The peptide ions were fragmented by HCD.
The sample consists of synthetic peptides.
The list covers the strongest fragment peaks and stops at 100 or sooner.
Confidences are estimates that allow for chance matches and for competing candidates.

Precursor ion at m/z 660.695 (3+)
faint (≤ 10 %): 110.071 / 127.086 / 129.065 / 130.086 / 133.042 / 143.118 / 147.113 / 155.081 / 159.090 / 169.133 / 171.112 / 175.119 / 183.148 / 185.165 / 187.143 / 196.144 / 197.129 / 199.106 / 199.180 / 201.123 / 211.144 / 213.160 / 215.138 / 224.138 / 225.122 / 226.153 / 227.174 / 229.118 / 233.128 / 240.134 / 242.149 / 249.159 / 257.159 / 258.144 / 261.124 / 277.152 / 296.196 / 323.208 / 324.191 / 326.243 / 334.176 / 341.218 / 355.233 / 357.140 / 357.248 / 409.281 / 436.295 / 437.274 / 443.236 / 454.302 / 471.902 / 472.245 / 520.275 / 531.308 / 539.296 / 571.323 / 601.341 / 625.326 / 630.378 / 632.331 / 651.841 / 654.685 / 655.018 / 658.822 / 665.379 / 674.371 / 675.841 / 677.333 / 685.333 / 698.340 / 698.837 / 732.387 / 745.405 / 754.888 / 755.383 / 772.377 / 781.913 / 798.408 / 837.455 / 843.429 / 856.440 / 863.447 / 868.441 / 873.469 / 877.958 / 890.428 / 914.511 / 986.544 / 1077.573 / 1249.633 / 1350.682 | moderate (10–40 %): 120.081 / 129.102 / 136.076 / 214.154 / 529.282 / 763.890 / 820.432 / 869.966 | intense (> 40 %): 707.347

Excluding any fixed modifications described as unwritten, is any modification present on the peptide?
Yes, specifically carbamidomethylation on C15.

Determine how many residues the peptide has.
18 amino acid residues.

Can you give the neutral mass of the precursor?
It is 1979.063 Da, since (m/z − 1.00728) × 3 gives that value.

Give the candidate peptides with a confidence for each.
QLVLLPGSDATPRLC(+57.02)PSR (secure, 99%)

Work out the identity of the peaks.
- internal-PG-CO, 127.086
- immonium C(cam), 133.042
- internal-PG, 155.081
- internal-TP-CO, 171.112
- y1+, 175.119
- internal-LP-CO, 183.148
- internal-LV-CO, 185.165
- internal-TP, 199.106
- internal-LL-CO, 199.180
- internal-LP, 211.144
- internal-LV, 213.160
- a2+, 214.154
- b2-H2O+, 224.138
- b2-NH3+, 225.122
- internal-LL, 227.174
- b2+, 242.149
- b3-H2O+, 323.208
- b3-NH3+, 324.191
- internal-LVL, 326.243
- b3+, 341.218
- internal-PGSD, 357.140
- b4-H2O+, 436.295
- b4-NH3+, 437.274
- y7++, 443.236
- b4+, 454.302
- y9-H2O++, 520.275
- y9++, 529.282
- precursor-H2O+++, 654.685
- precursor-NH3+++, 655.018
- y12++, 658.822
- y13-H2O++, 698.340
- y13-NH3++, 698.837
- y13++, 707.347
- y14-H2O++, 754.888
- y14-NH3++, 755.383
- y14++, 763.890
- y15++, 820.432
- y7-NH3+, 868.441
- y16++, 869.966

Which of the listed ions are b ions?
b2, b3 and b4.

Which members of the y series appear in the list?
y1, y7, y9, y12, y13, y14, y15 and y16.

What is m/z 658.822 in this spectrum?
The ion y12++ accounts for m/z 658.822: the last 12 residues (GSDATPRLCPSR), charge 2+.